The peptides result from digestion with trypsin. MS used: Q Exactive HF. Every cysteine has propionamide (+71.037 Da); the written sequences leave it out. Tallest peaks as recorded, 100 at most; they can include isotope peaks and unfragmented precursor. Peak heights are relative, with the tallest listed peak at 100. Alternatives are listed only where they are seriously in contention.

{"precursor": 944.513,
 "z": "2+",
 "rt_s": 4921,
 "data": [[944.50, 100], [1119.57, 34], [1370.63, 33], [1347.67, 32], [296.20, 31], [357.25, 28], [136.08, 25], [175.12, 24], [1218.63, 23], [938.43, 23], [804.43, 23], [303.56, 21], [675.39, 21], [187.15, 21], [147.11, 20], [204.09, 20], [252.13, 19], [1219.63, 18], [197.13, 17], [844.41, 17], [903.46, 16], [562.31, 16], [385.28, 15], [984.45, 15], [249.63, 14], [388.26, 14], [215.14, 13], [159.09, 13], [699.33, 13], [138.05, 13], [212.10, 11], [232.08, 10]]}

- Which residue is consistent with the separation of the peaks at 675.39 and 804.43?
  The difference is 129.04, which corresponds to glutamate (E), residue mass 129.04.

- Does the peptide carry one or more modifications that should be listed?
  No, there is none to report.

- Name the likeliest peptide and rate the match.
  ITVVQEVDTVEICGALK
Confidence: almost certain, 99%
Not ruled out: none

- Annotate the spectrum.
  147.11 [y1]; 388.26 [y4]; 562.31 [y5]; 675.39 [y6]; 804.43 [y7]; 1119.57 [y10]; 1218.63 [y11]; 1347.67 [y12]; 215.14 [b2]; 197.13 [b2-H2O]; 296.20 [b3-H2O]; 187.15 [a2]; 1219.63 [y11 iso1]

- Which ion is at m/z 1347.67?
  That's y12 at m/z 1347.67, in other words the last 12 residues (EVDTVEICGALK), charge 1+.

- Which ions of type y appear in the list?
  y1, y4, y5, y6, y7, y10, y11 and y12.

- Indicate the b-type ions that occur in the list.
  b2.